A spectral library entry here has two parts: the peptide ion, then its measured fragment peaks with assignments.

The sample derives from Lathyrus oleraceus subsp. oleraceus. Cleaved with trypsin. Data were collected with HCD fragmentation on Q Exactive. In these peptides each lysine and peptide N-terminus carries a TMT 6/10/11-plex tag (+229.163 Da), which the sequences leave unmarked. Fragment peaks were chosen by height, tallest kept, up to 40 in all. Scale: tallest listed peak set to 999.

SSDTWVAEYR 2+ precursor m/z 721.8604
110.071 182
112.087 99 imm. R-NH3
116.071 72
136.076 373 imm. Y
158.092 256 y1-NH3
159.091 339 imm. W
173.150 83
175.119 692 y1
186.153 133
188.159 145
206.093 159
230.170 999 whole tag
241.082 74
248.181 75
273.212 70
288.133 79 internal TW
289.207 88 a1
317.203 156 b1
321.156 181 y2-NH3
330.233 72
338.182 777 y2
358.229 138
376.276 163
404.234 96 b2
447.276 123
487.272 87
519.262 447 b3
519.968 71
521.235 80 y4-NH3
523.032 73
602.299 79 b4-H2O
620.308 544 b4
778.395 201 a5
806.386 345 b5
864.600 120
905.459 213 b6
924.456 331 y7
1027.034 82
1288.597 188
1481.686 96
Reliability: 0.99

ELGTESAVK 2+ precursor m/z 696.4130
110.071 43
173.150 120
175.119 36
175.156 28
176.160 43
186.153 110
188.159 97
213.088 28
228.155 30
229.167 31
230.170 999 whole tag
241.082 43
247.197 61
263.192 40
317.202 33
331.218 247 a1
358.229 29
359.212 455 b1
376.276 291 y1
416.271 34
444.301 91 a2
472.297 102 b2
475.345 119 y2
529.316 86 b3
546.382 81 y3
602.370 56 a4
630.366 75 b4
633.412 118 y4
731.414 71 a5
759.407 151 b5
762.457 49 y5
846.438 127 b6
863.503 33 y6
899.468 38 b7-H2O
917.479 107 b7
920.525 67 y7
1033.610 40 y8
1219.672 34
1235.693 44
1236.699 112
Reliability: 0.99

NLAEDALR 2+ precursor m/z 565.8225
110.071 347
112.087 115 imm. R-NH3
115.087 98
116.071 92
120.081 90
136.076 168
158.092 272 y1-NH3
175.119 999 y1
201.123 84
206.093 123
212.103 78
213.087 114
229.118 76
230.170 549 whole tag
240.097 264
241.081 105
244.149 766
245.077 65
247.196 65
258.109 98
259.160 777
295.151 64
312.177 68
316.218 71 a1
321.155 164
338.182 390
344.213 348 b1
359.239 402 y3
376.276 154
453.277 80
457.296 139 b2
481.272 75
502.302 68
528.334 168 b3
537.289 193
657.377 75 b4
772.403 399 b5
843.439 81 b6
975.516 103
976.520 110
Reliability: 0.99

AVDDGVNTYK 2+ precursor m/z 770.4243
136.076 31 imm. Y
173.150 60
175.119 29
175.156 24
176.160 27
186.153 77
188.160 51
198.087 22 internal NT-H2O
216.097 26 internal NT
222.157 22
229.166 29
230.170 999 whole tag
273.212 206 a1
301.207 381 b1
372.280 94 a2
376.275 274 y1
387.151 25 internal VDDG
400.275 155 b2
515.302 286 b3
539.339 159 y2
558.345 46
630.329 303 b4
640.386 101 y3
687.351 189 b5
737.404 30 y4-NH3
754.429 125 y4
758.425 95 a6
786.419 88 b6
900.462 120 b7
910.521 146 y6
973.509 22 a8
983.496 28 b8-H2O
1001.510 34 b8
1025.549 56 y7
1140.571 30 y8
1164.573 22 b9
1176.811 25
1367.709 24
1382.717 39
1384.728 39
Reliability: 0.99